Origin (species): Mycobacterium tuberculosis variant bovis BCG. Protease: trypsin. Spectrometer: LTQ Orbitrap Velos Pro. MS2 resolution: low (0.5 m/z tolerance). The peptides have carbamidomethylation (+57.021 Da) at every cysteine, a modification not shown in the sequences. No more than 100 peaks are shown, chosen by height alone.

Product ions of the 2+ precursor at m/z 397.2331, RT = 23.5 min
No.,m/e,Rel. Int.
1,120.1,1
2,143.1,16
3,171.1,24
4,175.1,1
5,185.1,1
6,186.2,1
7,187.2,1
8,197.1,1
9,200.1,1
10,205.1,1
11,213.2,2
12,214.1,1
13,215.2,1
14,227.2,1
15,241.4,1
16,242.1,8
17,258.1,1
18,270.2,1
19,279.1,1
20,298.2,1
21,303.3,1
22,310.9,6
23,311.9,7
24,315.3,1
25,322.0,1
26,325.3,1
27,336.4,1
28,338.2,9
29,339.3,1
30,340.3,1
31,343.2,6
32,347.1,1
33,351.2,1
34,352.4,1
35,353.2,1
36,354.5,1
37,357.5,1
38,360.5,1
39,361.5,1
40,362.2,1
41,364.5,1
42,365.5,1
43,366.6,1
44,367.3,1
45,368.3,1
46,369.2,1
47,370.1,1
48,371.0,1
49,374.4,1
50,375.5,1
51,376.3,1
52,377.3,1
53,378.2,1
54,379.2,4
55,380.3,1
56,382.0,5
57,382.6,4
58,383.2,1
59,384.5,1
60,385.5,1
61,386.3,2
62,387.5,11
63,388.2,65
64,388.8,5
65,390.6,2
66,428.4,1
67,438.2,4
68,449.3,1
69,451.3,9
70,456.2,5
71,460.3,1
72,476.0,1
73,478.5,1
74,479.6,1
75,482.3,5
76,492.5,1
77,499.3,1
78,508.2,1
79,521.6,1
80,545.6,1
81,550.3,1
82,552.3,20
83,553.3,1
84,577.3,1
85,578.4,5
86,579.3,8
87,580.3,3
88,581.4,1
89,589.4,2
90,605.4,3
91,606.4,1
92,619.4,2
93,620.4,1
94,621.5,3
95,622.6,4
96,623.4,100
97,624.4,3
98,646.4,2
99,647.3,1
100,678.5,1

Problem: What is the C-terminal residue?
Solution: It is arginine (R).

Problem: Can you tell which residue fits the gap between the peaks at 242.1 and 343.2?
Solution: Subtraction gives 101.1, which matches the residue mass of threonine (T) (101.0).

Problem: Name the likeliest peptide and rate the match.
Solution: AVATLYR
Confidence: high

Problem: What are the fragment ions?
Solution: 143.1 is a(2) | 171.1 is b(2) | 242.1 is b(3) | 338.2 is y(2) | 343.2 is b(4) | 388.2 is prec-H2O^2 | 438.2 is b(5)-H2O | 451.3 is y(3) | 456.2 is b(5) | 552.3 is y(4) | 553.3 is y(4) isotope | 605.4 is y(5)-H2O | 606.4 is y(5)-H2O isotope | 623.4 is y(5) | 624.4 is y(5) isotope

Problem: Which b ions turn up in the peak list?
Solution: b2, b3, b4 and b5.

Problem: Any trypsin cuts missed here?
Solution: No.

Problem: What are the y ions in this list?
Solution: y2, y3, y4 and y5.